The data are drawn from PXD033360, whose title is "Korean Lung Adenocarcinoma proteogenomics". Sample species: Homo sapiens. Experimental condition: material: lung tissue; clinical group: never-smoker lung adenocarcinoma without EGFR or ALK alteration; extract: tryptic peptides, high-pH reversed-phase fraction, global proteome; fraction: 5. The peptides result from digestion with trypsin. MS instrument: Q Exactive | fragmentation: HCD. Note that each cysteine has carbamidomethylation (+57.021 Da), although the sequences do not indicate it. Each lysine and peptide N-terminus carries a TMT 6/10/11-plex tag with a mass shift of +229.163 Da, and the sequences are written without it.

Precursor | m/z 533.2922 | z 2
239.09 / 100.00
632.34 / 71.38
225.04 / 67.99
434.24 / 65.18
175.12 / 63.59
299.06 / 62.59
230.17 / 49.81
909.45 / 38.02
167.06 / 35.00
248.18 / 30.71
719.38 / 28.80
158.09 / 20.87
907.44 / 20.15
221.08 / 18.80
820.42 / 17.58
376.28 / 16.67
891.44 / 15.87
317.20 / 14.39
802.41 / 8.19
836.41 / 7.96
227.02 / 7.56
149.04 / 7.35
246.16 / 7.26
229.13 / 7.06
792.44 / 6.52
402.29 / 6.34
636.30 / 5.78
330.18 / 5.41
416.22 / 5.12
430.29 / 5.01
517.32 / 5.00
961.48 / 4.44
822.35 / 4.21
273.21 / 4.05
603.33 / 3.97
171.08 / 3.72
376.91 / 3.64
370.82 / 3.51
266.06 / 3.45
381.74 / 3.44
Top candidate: SLSN(+0.98)STAR (99%)
PTMs: deamidation on N4
Formula: C40[13C]4H77N12[15N]O17
Calculated monoisotopic mass: 1064.5665 Da
Precursor mass error: +3.1 ppm
Bond coverage: 7 of 7
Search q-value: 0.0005
Source protein: Serpin H1 (SERPINH1, P50454)
Position in protein: 117-124
Species: Homo sapiens
Observed mass: 1064.570 Da
Residues the ladder does not order: none
Peak annotations: 158.09 y1-NH3, 175.12 y1, 229.13 y2-NH3, 230.17 tag ion, 246.16 y2, 317.20 b1, 330.18 y3-NH3, 402.29 a2, 416.22 y4-H2O, 430.29 b2, 434.24 y4, 517.32 b3, 632.34 b4, 636.30 y6, 719.38 b5, 802.41 b6-H2O, 820.42 b6